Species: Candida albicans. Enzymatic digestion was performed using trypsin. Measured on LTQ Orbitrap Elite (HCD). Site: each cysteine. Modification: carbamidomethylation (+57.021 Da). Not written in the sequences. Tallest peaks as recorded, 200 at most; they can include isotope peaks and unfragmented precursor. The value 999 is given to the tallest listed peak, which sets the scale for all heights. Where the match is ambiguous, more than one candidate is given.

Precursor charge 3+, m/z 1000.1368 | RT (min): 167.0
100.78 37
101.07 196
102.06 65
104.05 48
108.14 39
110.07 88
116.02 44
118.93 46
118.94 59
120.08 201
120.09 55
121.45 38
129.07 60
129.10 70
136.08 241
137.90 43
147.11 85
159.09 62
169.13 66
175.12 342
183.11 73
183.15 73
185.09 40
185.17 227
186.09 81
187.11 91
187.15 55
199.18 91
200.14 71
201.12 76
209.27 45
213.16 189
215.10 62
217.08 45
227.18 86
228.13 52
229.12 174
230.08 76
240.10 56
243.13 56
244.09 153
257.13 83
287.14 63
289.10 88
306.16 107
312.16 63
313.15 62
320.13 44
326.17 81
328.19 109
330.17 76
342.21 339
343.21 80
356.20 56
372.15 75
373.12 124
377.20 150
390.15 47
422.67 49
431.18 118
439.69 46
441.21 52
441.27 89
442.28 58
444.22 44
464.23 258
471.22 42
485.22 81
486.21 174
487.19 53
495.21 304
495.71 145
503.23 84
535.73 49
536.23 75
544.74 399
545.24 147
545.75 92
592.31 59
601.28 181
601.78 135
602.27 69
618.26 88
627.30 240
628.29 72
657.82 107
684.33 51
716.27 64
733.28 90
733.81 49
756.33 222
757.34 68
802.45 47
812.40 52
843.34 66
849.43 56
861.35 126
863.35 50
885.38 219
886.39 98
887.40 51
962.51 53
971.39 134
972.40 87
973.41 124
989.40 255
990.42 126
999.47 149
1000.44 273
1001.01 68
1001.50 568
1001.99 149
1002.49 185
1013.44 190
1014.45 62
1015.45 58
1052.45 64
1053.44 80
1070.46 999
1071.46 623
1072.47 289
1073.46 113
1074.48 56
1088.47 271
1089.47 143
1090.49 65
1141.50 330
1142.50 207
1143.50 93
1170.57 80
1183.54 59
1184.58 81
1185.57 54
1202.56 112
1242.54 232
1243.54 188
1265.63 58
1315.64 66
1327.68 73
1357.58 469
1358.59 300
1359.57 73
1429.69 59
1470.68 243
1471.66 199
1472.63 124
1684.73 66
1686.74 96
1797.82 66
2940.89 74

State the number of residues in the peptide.
26 residues in total.

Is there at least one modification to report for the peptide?
None to report.

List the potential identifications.
QCTIDDQQVLLDVLDTAGQEEYSAMR - very strong, 99%

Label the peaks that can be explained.
y9 (1070.46), y9 isotope (1071.46), y12 (1357.58), y1 (175.12), int. LLD (342.21), y10 (1141.50), y12 isotope (1358.59), y9 2nd isotope (1072.47), b9 (1088.47), y4 (464.23), b8 (989.40), y13 (1470.68), Imm-Y (136.08), y5 (627.30), y11 (1242.54), int. VL-CO (185.17), y6 (756.33), y7 (885.38), y10 isotope (1142.50), a1 (101.07), y8 (1013.44), int. VL (213.16), y11 isotope (1243.54), b4-NH3 (486.21), int. ID (229.12), int. DQ (244.09), y3 (377.20), b9 isotope (1089.47), b8-H2O (971.39), b7 (861.35), b3-NH3 (373.12), int. LDV (328.19), y2 (306.16), y7 isotope (886.39), y10 2nd isotope (1143.50), int. DV-CO (187.11), int. LL-CO (199.18), b6 (733.28), int. VLLD (441.27), b2 (289.10), b5 (618.26), b8-H2O isotope (972.40), int. LL (227.18), b4 (503.23), int. QQ (257.13), b4-H2O (485.22), int. GQ (186.09), int. LLD isotope (343.21), y9-NH3 (1053.44), int. ID-CO (201.12), int. TID (330.17), int. QV-CO (200.14), y6 isotope (757.34), y16 (1797.82), b7-H2O (843.34), y15 (1684.73), Imm-E (102.06), y9-H2O (1052.45), b6-NH3 (716.27), int. TID-H2O (312.16), int. DV (215.10), y8 isotope (1014.45), int. AG (129.07), b10-H2O (1183.54), b12 (1429.69), y8 2nd isotope (1015.45), int. QQV (356.20), int. QV (228.13), y7 2nd isotope (887.40), y9++ (535.73), Imm-M (104.05), b3 (390.15), int. DT (217.08), int. DQQV (471.22)

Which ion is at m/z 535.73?
The signal at m/z 535.73 corresponds to y9++, namely the last 9 residues (GQEEYSAMR), charge 2+.